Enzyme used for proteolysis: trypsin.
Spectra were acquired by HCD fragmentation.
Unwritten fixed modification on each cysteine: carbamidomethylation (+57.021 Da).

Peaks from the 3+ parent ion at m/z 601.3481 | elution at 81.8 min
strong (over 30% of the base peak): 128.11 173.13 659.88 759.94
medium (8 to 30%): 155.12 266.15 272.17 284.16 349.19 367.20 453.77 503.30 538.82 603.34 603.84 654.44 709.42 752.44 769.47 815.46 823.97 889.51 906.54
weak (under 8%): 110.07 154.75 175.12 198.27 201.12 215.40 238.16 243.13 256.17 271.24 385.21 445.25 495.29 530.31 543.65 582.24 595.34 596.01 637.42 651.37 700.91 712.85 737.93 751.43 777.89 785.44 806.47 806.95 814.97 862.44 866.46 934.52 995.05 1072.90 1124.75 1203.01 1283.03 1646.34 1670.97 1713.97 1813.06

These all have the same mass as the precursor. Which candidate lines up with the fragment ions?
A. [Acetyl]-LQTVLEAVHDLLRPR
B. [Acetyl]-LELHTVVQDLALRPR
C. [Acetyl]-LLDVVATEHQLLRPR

[Acetyl]-LQTVLEAVHDLLRPR, labeled A.

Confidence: 99%
Peak annotations: imm H = 110.07, a1 = 128.11, internal-TV-CO = 173.13, y1 = 175.12, internal-TV = 201.12, internal-LE = 243.13, a2 = 256.17, b2-H2O = 266.15, y2 = 272.17, b2 = 284.16, b3-H2O = 367.20, b3 = 385.21, y7-NH3++ = 445.25, y7++ = 453.77, y8++ = 503.30, y9-NH3++ = 530.31, y9++ = 538.82, precursor-H2O+++ = 595.34, y10++ = 603.34, y10++ M+1 = 603.84, y5-NH3 = 637.42, y11-NH3++ = 651.37, y5 = 654.44, y11++ = 659.88, y12-NH3++ = 700.91, y12++ = 709.42, y13-NH3++ = 751.43, y6-NH3 = 752.44, y13++ = 759.94, y6 = 769.47, y14-H2O++ = 814.97, y14-NH3++ = 815.46, y14++ = 823.97, y7-NH3 = 889.51, y7 = 906.54